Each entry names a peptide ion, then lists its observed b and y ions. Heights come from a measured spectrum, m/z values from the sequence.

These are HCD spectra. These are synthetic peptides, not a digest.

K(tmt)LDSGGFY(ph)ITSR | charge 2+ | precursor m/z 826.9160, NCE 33
(175.119 27) "y1"
(262.151 10) "y2"
(363.199 10) "y3"
(467.763 5) "b7++"
(471.349 19) "b2"
(476.283 4) "y4"
(586.376 75) "b3"
(589.278 15) "b8++"
(673.408 6) "b4"
(696.344 10) "b10++"
(730.430 9) "b5"
(787.451 100) "b6"
(866.381 4) "y6"
(923.402 5) "y7"
(934.520 11) "b7"
(980.424 6) "y8"
(1067.456 38) "y9"
(1182.483 7) "y10"
(1290.633 5) "b9"

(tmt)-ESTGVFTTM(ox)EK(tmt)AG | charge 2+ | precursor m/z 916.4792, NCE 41
(359.213 94) "b1"
(446.245 53) "b2"
(504.334 49) "y3"
(547.292 30) "b3"
(604.314 100) "b4"
(633.377 20) "y4"
(703.382 74) "b5"
(850.451 36) "b6"
(951.498 16) "b7"
(1052.546 8) "b8"

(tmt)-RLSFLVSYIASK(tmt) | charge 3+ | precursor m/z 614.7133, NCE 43
(193.639 4) "b1++"
(293.697 10) "b3++"
(367.232 26) "b4++"
(376.276 40) "y1"
(386.271 8) "b1"
(423.774 41) "b5++"
(463.308 61) "y2"
(473.308 28) "b6++"
(499.355 2) "b2"
(516.824 26) "b7++"
(534.345 100) "y3"
(586.387 8) "b3"
(598.355 4) "b8++"
(647.429 28) "y4"
(733.456 26) "b4"
(810.492 8) "y5"
(846.540 33) "b5"
(897.524 11) "y6"
(945.608 8) "b6"
(996.593 2) "y7"
(1032.640 15) "b7"
(1195.704 4) "b8"

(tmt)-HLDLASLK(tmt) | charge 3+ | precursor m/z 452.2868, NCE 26
(240.660 2) "b2++"
(245.184 6) "y2++"
(288.700 5) "y3++"
(298.174 91) "b3++"
(324.218 1) "y4++"
(354.716 86) "b4++"
(367.229 17) "b1"
(376.276 90) "y1"
(390.234 41) "b5++"
(433.750 14) "b6++"
(480.313 6) "b2"
(489.360 45) "y2"
(576.392 100) "y3"
(595.340 70) "b3"
(647.429 31) "y4"
(708.424 23) "b4"
(760.513 5) "y5"
(779.461 16) "b5"
(866.493 8) "b6"
(875.540 1) "y6"

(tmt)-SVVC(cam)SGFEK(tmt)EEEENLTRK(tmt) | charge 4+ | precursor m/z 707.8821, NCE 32
(266.692 6) "y2++"
(317.202 19) "b1"
(373.758 6) "y4++"
(376.276 34) "y1"
(416.271 24) "b2"
(430.779 100) "y5++"
(495.301 60) "y6++"
(515.339 45) "b3"
(559.822 32) "y7++"
(578.665 36) "y10+++"
(621.679 8) "y11+++"
(624.343 23) "y8++"
(670.702 6) "y12+++"
(675.370 16) "b4"
(688.865 13) "y9++"
(689.709 12) "y13+++"
(718.720 9) "y14+++"
(726.900 20) "b9++"
(762.402 10) "b5"
(772.063 11) "y15+++"
(791.421 27) "b10++"
(805.086 16) "y16+++"
(818.418 6) "b17+++"
(819.423 28) "b6"
(838.109 13) "y17+++"
(855.942 29) "b11++"
(920.464 35) "b12++"
(966.492 7) "b7"
(984.985 44) "b13++"
(1042.006 15) "b14++"
(1095.534 13) "b8"
(1157.591 8) "y15++"